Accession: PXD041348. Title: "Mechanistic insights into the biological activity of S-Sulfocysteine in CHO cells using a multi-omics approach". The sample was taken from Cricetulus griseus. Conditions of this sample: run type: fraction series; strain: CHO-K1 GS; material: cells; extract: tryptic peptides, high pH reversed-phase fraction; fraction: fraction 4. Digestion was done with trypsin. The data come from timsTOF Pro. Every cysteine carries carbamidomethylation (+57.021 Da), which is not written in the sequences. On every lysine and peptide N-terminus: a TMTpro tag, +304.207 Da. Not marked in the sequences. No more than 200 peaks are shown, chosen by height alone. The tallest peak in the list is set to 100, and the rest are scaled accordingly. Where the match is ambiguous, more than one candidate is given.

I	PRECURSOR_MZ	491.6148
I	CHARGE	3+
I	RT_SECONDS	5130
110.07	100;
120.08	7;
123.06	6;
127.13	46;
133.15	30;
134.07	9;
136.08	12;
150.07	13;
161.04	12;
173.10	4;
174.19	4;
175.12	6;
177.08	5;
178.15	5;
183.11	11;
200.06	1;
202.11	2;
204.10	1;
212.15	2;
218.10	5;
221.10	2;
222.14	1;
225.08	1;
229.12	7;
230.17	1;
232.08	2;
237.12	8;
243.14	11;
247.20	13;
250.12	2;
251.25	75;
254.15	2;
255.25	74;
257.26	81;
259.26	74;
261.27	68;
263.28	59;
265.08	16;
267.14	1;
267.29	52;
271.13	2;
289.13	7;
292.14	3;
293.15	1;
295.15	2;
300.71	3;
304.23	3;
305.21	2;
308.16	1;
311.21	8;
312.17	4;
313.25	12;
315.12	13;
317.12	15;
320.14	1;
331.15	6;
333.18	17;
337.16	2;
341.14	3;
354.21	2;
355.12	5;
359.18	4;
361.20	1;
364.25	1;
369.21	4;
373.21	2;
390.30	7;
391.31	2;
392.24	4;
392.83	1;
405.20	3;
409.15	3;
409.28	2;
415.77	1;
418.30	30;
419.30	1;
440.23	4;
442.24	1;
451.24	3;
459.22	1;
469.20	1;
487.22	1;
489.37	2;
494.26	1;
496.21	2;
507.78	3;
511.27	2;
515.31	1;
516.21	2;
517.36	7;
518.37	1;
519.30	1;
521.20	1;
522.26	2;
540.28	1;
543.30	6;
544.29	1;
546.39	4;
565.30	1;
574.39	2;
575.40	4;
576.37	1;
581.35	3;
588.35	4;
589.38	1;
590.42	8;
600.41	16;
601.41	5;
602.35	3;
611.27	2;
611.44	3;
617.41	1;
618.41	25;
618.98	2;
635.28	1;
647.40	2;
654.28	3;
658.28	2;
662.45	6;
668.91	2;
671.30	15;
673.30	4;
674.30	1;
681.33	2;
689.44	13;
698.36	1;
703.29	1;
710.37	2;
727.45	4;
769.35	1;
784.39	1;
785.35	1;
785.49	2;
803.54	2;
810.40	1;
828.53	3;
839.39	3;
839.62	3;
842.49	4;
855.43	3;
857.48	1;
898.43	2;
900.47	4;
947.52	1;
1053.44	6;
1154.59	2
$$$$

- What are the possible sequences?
    LVTALCAAGHR (prob. 99%)

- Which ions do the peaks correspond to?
  110.07 (imm(H)), 127.13 (tag reporter), 133.15 (tag reporter), 175.12 (y1), 295.15 (y2-17), 305.21 (whole tag), 312.17 (y2), 390.30 (a1), 418.30 (b1), 440.23 (y4), 489.37 (a2), 511.27 (y5), 517.36 (b2), 518.37 (b2+i), 590.42 (a3), 600.41 (b3-18), 601.41 (b3-18+i), 618.41 (b3), 654.28 (y6-17), 671.30 (y6), 689.44 (b4), 784.39 (y7), 855.43 (y8)